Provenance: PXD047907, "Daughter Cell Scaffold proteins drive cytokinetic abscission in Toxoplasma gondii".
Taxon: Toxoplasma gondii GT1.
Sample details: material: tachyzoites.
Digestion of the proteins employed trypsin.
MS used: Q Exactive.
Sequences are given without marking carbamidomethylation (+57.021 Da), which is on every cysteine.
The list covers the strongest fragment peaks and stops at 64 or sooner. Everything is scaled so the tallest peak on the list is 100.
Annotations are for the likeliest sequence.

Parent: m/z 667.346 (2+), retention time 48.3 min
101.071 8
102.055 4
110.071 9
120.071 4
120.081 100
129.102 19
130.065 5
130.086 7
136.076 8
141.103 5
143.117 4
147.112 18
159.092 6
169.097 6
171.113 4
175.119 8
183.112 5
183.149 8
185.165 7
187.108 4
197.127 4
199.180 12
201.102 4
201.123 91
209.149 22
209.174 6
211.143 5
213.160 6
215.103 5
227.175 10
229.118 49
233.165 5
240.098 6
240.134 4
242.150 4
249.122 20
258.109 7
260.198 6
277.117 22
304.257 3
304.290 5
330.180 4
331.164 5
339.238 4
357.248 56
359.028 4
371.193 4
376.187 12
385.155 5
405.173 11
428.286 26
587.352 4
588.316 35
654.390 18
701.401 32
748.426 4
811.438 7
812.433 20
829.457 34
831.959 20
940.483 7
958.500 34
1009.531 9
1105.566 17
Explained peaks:
147.112 → y1 +K
260.198 → y2 +L
357.248 → y3 +P
428.286 → y4 +A
588.316 → y5 +C
701.401 → y6 +L
829.457 → y7 +Q
958.500 → y8 +E
1105.566 → y9 +F
229.118 → b2 +DL
376.187 → b3 +F
129.102 → y1-H2O
130.086 → y1-NH3
339.238 → y3-H2O
812.433 → y7-NH3
940.483 → y8-H2O
201.123 → a2
141.103 → internal AP-CO
169.097 → internal AP
183.149 → internal PL-CO
211.143 → internal PL
240.098 → internal EQ-H2O
242.150 → internal QL
249.122 → internal FE-CO
258.109 → internal EQ
277.117 → internal FE
371.193 → internal EQL
405.173 → internal FEQ
101.071 → imm. Q
102.055 → imm. E
120.081 → imm. F
Shortlist: {"DLFEQLCAPLK": "99%"}
Theoretical neutral mass: 1332.6748 Da
Intensity explained: 75%
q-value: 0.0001
Neutral mass: 1332.677 Da
Residues whose order the peaks leave open: D1-L2